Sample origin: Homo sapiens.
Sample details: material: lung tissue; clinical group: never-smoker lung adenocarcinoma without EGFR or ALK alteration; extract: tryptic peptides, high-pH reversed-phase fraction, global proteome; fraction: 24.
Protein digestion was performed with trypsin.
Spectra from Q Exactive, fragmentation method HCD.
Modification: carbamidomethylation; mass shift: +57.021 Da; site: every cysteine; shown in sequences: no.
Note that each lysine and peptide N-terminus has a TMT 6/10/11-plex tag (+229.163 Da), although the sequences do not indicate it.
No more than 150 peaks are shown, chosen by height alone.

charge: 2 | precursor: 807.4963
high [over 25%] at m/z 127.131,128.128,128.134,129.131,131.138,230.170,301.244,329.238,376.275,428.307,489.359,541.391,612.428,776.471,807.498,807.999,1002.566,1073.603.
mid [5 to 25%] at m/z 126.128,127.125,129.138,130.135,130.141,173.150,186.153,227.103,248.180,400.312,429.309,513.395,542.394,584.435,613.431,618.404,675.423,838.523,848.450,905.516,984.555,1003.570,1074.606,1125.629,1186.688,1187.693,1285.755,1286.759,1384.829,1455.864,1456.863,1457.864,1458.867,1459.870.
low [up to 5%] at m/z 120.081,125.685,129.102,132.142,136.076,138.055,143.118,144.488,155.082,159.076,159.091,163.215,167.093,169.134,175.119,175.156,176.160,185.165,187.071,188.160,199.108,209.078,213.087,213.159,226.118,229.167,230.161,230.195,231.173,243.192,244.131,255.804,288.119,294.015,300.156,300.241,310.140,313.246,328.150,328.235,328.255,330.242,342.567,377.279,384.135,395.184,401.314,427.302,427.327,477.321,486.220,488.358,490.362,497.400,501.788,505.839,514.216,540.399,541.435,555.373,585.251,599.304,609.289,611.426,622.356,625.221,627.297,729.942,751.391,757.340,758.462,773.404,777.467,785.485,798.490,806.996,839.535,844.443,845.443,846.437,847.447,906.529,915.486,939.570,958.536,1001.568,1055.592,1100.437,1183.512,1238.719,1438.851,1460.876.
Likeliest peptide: VVLAPETGELK
Confidence: 99%
Formula: C68[13C]8H130N14[15N]2O21
Monoisotopic mass: 1612.9806 Da
Precursor error: -1.6 ppm
Bond coverage: 10 of 10
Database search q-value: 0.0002
Protein: Sterol 26-hydroxylase, mitochondrial (CYP27A1, Q02318)
Protein's organism: Homo sapiens
Residues whose order the peaks leave open: none
Marked peaks: 428.307 b2; 1002.566 y7; 230.170 tag ion; 541.391 b3; 329.238 b1; 612.428 b4; 807.498 precursor^2; 127.131 tag reporter; 128.128 tag reporter; 301.244 a1; 129.131 tag reporter; 376.275 y1; 1073.603 y8; 807.999 precursor^2 M+1; 131.138 tag reporter; 489.359 y2; 128.134 tag reporter; 776.471 y5; 1003.570 y7 M+1; 129.138 tag reporter; 126.128 tag reporter; 130.141 tag reporter; 1285.755 y10; 1186.688 y9; 127.125 tag reporter; 675.423 y4; 130.135 tag reporter; 400.312 a2; 513.395 a3; 542.394 b3 M+1; 838.523 b6; 1286.759 y10 M+1; 613.431 b4 M+1; 429.309 b2 M+1; 1074.606 y8 M+1; 905.516 y6; 584.435 a4; 1125.629 b9; 1187.693 y9 M+1; 984.555 y7-H2O; 618.404 y3; 227.103 internal-PE; 231.173 tag ion M+1; 514.216 internal-PETGE; 627.297 internal-PETGEL; 377.279 y1 M+1; 330.242 b1 M+1; 490.362 y2 M+1; 939.570 b7; 328.150 internal-PET; 798.490 precursor-H2O^2; 213.159 internal-VL; 1238.719 b10; 288.119 internal-ETG; 501.788 y7^2; 199.108 internal-PE-CO; 1055.592 y8-H2O; 758.462 y5-H2O; 310.140 internal-PET-H2O; 401.314 a2 M+1; 132.142 tag reporter M+1; 300.156 internal-GEL; 185.165 internal-VL-CO; 159.076 internal-TG; 187.071 internal-GE